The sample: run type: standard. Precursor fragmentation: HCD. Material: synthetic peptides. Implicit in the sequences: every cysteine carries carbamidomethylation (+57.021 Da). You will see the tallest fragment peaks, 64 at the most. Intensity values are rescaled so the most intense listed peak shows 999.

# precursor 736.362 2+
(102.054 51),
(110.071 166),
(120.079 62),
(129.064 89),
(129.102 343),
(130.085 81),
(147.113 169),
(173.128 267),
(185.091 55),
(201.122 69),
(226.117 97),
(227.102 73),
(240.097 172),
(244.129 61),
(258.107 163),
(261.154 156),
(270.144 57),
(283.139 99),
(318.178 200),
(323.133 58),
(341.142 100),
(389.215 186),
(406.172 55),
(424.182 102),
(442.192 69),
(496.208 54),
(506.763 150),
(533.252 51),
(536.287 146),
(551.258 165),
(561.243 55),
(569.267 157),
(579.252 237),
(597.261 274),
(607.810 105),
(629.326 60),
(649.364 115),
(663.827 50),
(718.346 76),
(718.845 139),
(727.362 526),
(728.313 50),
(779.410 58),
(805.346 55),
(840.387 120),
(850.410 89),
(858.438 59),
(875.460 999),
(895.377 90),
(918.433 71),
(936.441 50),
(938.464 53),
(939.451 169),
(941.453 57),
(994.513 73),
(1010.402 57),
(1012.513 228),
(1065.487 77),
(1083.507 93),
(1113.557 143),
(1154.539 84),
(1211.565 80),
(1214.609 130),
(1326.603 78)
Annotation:
102.054 → a1
110.071 → H immonium
120.079 → F immonium
129.064 → int. AG
129.102 → y1-H2O
130.085 → y1-NH3
147.113 → y1
227.102 → int. PE
240.097 → b2-H2O
244.129 → y2-NH3
258.107 → b2
261.154 → y2
318.178 → y3
341.142 → b3-H2O
389.215 → y4
442.192 → b4-H2O
506.763 → y9++
533.252 → b9-H2O++
536.287 → y5
569.267 → b10-NH3++
579.252 → b5-H2O
597.261 → b5
607.810 → y11++
649.364 → y6
727.362 → precursor-H2O++
805.346 → b7-H2O
858.438 → y8-NH3
875.460 → y8
918.433 → b8-H2O
936.441 → b8
994.513 → y9-H2O
1012.513 → y9
1065.487 → b9-H2O
1083.507 → b9
1113.557 → y10
1154.539 → b10
1211.565 → b11
1214.609 → y11
Assignment: EQTTHPELFAGNK (99%)
Monoisotopic mass: 1470.7103 Da; Bonds covered: 10 of 12; Precursor neutral mass: 1470.709 Da; Stretches of unproven order: E1-Q2, P6-E7